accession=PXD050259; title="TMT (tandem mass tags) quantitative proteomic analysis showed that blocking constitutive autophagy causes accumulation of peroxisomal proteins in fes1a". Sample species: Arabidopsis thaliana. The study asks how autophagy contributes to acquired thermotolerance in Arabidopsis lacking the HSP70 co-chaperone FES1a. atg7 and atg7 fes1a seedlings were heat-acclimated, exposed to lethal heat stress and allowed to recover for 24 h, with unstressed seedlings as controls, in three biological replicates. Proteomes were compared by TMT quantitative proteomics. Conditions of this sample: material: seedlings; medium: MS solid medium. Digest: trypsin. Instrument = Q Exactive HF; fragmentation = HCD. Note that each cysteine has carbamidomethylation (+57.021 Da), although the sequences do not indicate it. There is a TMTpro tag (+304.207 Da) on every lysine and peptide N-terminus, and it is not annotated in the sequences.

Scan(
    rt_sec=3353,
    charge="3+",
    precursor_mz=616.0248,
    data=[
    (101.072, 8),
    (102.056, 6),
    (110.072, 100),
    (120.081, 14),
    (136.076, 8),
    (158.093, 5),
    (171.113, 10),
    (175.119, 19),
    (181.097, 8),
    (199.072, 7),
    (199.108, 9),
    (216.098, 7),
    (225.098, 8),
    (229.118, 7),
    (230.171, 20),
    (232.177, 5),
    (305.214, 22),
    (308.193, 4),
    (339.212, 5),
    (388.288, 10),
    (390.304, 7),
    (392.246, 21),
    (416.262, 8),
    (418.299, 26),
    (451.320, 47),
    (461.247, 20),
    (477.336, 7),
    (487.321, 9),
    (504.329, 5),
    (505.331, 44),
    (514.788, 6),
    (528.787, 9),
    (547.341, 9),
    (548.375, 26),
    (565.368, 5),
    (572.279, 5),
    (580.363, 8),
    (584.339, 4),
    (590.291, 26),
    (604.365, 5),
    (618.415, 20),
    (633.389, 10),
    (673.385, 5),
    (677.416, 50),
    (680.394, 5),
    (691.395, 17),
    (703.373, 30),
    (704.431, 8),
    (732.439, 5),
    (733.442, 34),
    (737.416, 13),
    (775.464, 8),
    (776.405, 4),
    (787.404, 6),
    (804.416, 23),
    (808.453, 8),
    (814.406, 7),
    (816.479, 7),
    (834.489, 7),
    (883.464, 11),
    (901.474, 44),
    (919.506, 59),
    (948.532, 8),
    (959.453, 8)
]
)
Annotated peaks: y_1 +K (451.320) | y_2 +E (580.363) | y_3 +P (677.416) | y_3++ (339.212) | b_1 +L (418.299) | b_2 +E (547.341) | b_3 +G (604.365) | b_4 +S (691.395) | b_6 +ID (919.506) | b_7++ +H (528.787) | b_4-H2O (673.385) | a_1 (390.304) | immonium E (102.056) | immonium H (110.072) | whole tag (305.214)
Best candidate: LEGSIDHLPEK (prob. 99%)
Elemental formula: C70[13C]14H138N16[15N]4O25
Monoisotopic mass: 1845.0493 Da
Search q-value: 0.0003
Order not fixed by the main ion series: I5-D6
Likely also present: SLLDTNPTIESQAR/3 at m/z 617.00, with y_1 (175.119) | y_4 (461.247) | b_2 (505.331) | y_5 (590.291) | b_3 (618.415) | y_6 (703.373) | b_4 (733.442) | y_7 (804.416) | b_5 (834.489) | y_8 (901.474) | b_6 (948.532)